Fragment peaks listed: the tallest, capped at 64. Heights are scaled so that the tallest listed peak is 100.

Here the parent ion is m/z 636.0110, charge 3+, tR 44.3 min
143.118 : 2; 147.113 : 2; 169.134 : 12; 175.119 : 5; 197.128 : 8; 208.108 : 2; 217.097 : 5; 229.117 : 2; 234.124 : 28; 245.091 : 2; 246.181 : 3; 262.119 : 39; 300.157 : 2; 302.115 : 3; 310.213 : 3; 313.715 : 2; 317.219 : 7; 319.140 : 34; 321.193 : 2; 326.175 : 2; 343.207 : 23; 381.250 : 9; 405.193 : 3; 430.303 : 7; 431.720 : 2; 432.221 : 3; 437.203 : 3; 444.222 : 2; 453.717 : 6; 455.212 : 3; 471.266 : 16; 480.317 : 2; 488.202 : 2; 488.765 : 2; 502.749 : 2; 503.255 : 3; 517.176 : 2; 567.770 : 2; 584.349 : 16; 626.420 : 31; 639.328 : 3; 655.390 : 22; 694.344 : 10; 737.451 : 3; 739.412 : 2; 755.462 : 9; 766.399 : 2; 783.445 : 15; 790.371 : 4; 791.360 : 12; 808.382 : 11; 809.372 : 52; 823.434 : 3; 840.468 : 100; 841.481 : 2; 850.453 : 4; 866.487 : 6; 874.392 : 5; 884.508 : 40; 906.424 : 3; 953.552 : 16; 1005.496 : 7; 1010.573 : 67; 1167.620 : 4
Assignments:
147.113  y1 +K
246.181  y2 +V
317.219  y3 +A
430.303  y4 +I
626.420  y6 +PV
313.715  y6^2
755.462  y7 +E
884.508  y8 +E
737.451  y7-H2O
866.487  y8-H2O
208.108  b2-H2O
321.193  b3-H2O
694.344  b6-NH3
808.382  b7-H2O
809.372  b7-NH3
405.193  b7-NH3^2
906.424  b8-NH3
453.717  b8-NH3^2
1005.496  b9-NH3
502.749  b9-H2O^2
503.255  b9-NH3^2
567.770  b10-NH3^2
310.213  int PVI
381.250  int PVIA
455.212  int PVEE
480.317  int PVIAV
488.202  int KEDD
Assignment: QPLKEDDPVEEPVIAVK [90%]
PTMs: none; Formula: C85H140N20O29; Theoretical neutral mass: 1905.0095 Da; Bond coverage: 7 of 16; Taxon: Sordaria macrospora; Stretches of unproven order: Q1-V9, P12-V13
Probable second peptide in the scan: NFGIGQAIQPAR (2+, m/z 636.35): y1 175.119, b2 262.119, b3 319.140, y3 343.207, b4 432.221, y4 471.266, y5 584.349, y6 655.390, y7 783.445, y8 840.468, y9 953.552, y10 1010.573

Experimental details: Sample organism: Sordaria macrospora. The sample: strain: R19027 (wild type); genotype: wild type; genome: PRJNA391581; material: mycelium; time: 7 days; medium: BMM liquid medium; method: trypsin digestion, pH 8. Enzyme: trypsin.